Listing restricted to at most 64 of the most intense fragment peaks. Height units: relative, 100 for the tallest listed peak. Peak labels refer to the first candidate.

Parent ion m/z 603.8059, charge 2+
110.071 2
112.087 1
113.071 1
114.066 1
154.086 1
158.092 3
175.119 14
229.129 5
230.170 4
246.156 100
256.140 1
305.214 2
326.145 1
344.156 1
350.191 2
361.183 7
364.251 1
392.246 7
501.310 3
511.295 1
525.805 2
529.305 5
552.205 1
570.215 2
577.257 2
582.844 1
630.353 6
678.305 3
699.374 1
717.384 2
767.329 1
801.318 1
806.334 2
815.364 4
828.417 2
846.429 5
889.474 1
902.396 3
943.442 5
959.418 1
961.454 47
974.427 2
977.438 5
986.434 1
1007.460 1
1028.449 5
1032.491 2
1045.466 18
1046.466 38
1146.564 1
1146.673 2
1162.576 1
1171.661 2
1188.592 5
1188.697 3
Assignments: 110.071 is imm. H; 112.087 is imm. R-NH3; 158.092 is y1-NH3; 175.119 is y1; 229.129 is y2-NH3; 246.156 is y2; 305.214 is cleaved tag; 326.145 is internal HTS; 344.156 is y3-NH3; 350.191 is b4-H2O++; 361.183 is y3; 364.251 is a1; 392.246 is b1; 501.310 is a2; 511.295 is b2-H2O; 529.305 is b2; 577.257 is y5; 630.353 is b3; 678.305 is y6; 699.374 is b4-H2O; 717.384 is b4; 815.364 is y7; 828.417 is b5-H2O; 846.429 is b5; 943.442 is b6-H2O; 961.454 is b6; 1032.491 is b7
Match: [TMTpro]-SHTSEDAR (very strong, 99%)
Modifications: a TMTpro tag on the N-terminus | Theoretical neutral mass: 1205.5961 Da | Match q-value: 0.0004 | Protein match: Protein NDRG1 (Ndrg1, Q62433) | Residues: 364-371

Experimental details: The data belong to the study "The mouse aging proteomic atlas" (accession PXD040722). organism=Mus musculus. Experimental condition: strain: C57BL/6J; genotype: wild type; mixed in run: ages 6, 15, 24 and 30 months. Digestion protease: trypsin. Instrument used: Orbitrap Fusion Lumos.